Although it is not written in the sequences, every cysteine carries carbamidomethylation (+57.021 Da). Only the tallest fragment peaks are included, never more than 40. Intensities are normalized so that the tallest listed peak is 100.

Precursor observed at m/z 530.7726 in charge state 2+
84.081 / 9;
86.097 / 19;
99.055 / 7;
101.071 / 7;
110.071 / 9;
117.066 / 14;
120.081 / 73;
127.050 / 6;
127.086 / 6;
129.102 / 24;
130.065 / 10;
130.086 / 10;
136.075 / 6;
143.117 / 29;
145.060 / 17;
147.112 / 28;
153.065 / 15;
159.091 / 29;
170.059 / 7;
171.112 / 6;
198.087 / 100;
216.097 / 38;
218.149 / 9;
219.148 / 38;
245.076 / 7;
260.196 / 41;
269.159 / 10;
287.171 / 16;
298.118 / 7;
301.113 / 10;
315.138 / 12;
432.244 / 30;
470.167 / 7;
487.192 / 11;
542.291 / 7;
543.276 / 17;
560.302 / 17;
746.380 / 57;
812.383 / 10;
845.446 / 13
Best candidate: GSAVWQGDLK [0.99]
Mods: none; Elemental formula: C47H73N13O15; Error: -4.0 ppm; Explained intensity: 68%; Backbone bonds with an ion: 7 of 9; From protein: Osmotically inducible, stress-inducible membrane protein (osmC, A0A0K2GCW1); Species: Nitrospira moscoviensis
Labelled peaks: {"147.112": "y1", "260.196": "y2", "432.244": "y4", "560.302": "y5", "746.380": "y6", "845.446": "y7", "145.060": "b2", "216.097": "b3", "129.102": "y1-H2O", "130.086": "y1-NH3", "542.291": "y5-H2O", "543.276": "y5-NH3", "127.050": "b2-H2O", "198.087": "b3-H2O", "117.066": "a2", "143.117": "int. AV-CO", "171.112": "int. AV", "301.113": "int. QGD", "487.192": "int. WQGD", "84.081": "imm(K-NH3)", "86.097": "imm(L/I)", "101.071": "imm(Q)", "159.091": "imm(W)"}

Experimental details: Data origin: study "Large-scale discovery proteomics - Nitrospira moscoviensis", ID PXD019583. Material from Nitrospira moscoviensis was analysed. Sample details: run type: fraction series; strain: M-1; genome: NZ_CP011801.1; material: cells; medium: NOB mineral salts medium with nitrite; setting: membrane bioreactor, steady state; extract: soluble protein fraction, high pH reversed-phase fractionated; fraction: high pH fraction 3. Enzyme: trypsin. For these measurements the instrument was Q Exactive.